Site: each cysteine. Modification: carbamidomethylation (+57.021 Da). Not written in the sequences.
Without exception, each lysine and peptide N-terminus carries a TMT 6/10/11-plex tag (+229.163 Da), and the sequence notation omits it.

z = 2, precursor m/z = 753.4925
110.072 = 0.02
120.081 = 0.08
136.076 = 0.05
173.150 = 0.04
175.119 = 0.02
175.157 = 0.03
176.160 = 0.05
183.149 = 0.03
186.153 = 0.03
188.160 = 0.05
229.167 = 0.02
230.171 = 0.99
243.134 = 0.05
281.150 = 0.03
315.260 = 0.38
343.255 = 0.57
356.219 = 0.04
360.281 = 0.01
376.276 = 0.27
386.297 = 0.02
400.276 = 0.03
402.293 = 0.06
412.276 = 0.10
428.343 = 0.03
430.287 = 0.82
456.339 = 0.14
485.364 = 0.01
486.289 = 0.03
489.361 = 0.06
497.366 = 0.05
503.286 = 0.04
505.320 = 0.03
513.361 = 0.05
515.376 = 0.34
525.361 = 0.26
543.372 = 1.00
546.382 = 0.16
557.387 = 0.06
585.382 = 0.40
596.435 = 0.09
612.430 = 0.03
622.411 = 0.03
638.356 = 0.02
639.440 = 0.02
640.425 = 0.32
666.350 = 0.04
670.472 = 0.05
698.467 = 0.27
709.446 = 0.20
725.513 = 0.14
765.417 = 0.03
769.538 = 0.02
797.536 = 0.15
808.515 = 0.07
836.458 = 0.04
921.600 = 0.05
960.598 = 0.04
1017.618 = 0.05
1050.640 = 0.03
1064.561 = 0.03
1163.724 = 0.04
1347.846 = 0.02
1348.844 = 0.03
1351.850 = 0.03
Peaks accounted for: y1 +K = 376.28 | y2 +I = 489.36 | y3 +G = 546.38 | y4 +Y = 709.45 | y5 +V = 808.52 | y6 +L = 921.60 | y7 +E = 1050.64 | y8 +L = 1163.72 | b1 +L = 343.26 | b2 +L = 456.34 | b3 +E = 585.38 | b4 +L = 698.47 | b5 +V = 797.54 | b6 +Y = 960.60 | b7 +G = 1017.62 | a1 = 315.26 | a2 = 428.34 | a3 = 557.39 | a4 = 670.47 | a5 = 769.54 | internal-LEL = 356.22 | immonium Y = 136.08 | cleaved tag = 230.17
Peptide call: LLELVYGIK
Estimated confidence: 0.99
Other possibilities: none found
Calculated monoisotopic mass: 1504.9634 Da; Precursor mass error: +4.6 ppm; Matched intensity: 50%; Cleavages seen: 8 of 8; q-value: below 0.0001; Precursor neutral mass: 1504.970 Da; Order not shown by the fragments: none

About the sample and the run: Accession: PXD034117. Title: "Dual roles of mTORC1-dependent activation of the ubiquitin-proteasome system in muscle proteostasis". organism=Mus musculus. Experimental condition: material: skeletal muscle. Cleavage enzyme: trypsin. Instrument used: Q Exactive HF.